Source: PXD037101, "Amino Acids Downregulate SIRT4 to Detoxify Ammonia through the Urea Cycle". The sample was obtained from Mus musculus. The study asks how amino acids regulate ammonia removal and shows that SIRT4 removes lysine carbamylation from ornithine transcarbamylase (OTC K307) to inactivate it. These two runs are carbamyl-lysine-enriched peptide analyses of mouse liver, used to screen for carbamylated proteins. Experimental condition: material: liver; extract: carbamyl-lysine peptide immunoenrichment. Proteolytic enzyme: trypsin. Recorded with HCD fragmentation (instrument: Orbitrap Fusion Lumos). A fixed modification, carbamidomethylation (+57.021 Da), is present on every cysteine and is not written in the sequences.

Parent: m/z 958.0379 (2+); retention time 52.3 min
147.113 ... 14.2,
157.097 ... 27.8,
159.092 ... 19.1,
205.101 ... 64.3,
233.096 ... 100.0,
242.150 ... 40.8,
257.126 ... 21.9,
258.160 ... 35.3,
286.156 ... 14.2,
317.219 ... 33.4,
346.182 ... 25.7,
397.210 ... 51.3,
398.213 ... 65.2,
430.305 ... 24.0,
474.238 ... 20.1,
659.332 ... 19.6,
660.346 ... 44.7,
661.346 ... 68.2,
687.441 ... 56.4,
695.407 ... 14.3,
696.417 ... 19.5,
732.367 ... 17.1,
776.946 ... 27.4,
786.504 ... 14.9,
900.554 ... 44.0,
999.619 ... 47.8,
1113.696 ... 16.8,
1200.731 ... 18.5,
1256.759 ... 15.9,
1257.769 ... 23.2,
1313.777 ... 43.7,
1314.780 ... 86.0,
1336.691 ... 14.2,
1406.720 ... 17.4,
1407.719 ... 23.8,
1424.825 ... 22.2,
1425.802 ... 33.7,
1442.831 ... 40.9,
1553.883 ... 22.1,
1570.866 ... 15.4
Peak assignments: 147.113: y1+, 157.097: VG internal, 205.101: a2+, 233.096: b2+, 242.150: IQ internal, 257.126: QQ internal, 317.219: y3+, 346.182: b3+, 430.305: y4+, 474.238: b4+, 687.441: y7+, 776.946: y16-NH3++, 786.504: y8+, 900.554: y9+, 999.619: y10+, 1256.759: y13+, 1257.769: y13+ M+1, 1313.777: y14+, 1424.825: y15-NH3+
Call: TMIQQGGSIVNVGSIIGLK
Probability correct: 99%
Also possible: none in contention
Formula: C83H147N23O26S; Share of listed intensity explained: 50%; Cleavages seen: 12 of 18; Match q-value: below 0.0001; Order taken from the database: T1-M2, G7-I9, G13-I15, G17-L18